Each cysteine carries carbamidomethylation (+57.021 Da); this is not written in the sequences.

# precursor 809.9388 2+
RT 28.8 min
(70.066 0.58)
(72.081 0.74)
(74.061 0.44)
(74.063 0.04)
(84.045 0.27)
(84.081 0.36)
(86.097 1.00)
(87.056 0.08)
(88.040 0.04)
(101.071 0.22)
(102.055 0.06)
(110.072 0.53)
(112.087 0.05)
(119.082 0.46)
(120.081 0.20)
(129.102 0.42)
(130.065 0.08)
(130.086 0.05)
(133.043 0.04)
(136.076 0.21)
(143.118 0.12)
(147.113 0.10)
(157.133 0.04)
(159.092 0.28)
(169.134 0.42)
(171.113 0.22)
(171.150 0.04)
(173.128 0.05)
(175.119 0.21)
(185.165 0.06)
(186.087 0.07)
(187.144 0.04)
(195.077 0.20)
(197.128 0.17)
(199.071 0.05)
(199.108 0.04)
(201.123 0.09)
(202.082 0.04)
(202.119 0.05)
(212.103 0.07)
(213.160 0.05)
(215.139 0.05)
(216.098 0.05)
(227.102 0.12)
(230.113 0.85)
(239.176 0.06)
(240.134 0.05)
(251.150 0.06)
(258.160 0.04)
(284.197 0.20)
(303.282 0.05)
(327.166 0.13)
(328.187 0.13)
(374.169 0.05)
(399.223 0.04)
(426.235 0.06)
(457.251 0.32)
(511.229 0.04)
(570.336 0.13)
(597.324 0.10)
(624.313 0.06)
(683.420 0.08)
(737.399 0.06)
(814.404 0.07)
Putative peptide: TQPVPEFHLLPGQR, confident
Modified residues: none; Chemical formula: C74H115N21O20; Monoisotopic mass: 1617.8627 Da; Precursor mass error: +0.2 ppm; Observed mass: 1617.863 Da; Stretches of unproven order: T1-Q2, P5-H8, P11-Q13
Marked peaks:
immonium L/I 86.097
b2 230.113
immonium V 72.081
immonium P 70.066
immonium H 110.072
a1 74.061
internal-PV-CO 169.134
y4 457.251
immonium E-H2O 84.045
immonium Q 101.071
y1 175.119
immonium F 120.081
internal-PV 197.128
y5 570.336
b3 327.166
internal-PE 227.102
y10^2 597.324
y6 683.420
internal-GQ 186.087
b2-H2O 212.103
immonium E 102.055
internal-PEFHLL 737.399
internal-HL 251.150
internal-PEFHL 624.313
b4 426.235
internal-PEF 374.169
a2 202.119
immonium R-NH3 112.087
internal-PEFH 511.229
internal-PE-CO 199.108

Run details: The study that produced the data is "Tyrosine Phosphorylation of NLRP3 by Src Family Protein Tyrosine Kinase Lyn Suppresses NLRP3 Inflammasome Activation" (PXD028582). Source organism: Mus musculus. Digested with trypsin. Spectrometer: Q Exactive HF.